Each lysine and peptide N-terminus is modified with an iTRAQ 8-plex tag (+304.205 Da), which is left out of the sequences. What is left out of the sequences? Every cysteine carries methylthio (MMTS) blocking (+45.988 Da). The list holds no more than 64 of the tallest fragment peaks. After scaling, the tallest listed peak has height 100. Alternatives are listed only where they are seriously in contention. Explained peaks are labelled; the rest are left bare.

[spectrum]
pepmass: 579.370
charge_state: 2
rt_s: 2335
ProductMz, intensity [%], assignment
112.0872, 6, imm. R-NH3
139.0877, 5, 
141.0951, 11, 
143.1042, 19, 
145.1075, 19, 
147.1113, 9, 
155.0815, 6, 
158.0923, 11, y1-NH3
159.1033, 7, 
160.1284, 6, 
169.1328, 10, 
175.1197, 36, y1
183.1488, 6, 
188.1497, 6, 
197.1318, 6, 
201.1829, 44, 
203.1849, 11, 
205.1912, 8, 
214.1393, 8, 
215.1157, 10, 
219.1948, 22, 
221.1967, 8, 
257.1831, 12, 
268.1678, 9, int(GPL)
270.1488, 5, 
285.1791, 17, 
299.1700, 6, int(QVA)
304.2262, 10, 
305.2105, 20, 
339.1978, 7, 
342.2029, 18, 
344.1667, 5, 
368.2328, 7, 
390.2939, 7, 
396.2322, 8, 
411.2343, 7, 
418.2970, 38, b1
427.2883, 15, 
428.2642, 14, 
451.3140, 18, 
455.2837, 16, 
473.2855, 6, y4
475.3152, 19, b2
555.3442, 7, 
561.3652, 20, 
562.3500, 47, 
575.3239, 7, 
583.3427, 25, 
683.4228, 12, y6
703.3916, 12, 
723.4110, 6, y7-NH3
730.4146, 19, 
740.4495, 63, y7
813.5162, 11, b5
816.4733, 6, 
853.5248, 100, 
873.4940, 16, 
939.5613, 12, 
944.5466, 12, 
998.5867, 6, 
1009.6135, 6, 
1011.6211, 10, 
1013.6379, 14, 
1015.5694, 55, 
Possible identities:
- LGPLQVAR, 0.98
Calculated monoisotopic mass: 1156.7235 Da | Explained intensity: 22% | Backbone bonds with an ion: 5 of 7 | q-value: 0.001 | Protein's organism: Homo sapiens | Order not fixed by the main ion series: P3-L4, V6-A7

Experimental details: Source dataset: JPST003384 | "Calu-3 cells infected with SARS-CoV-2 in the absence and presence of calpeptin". The sample derives from Homo sapiens. The sample was digested using trypsin. MS instrument: TripleTOF 5600.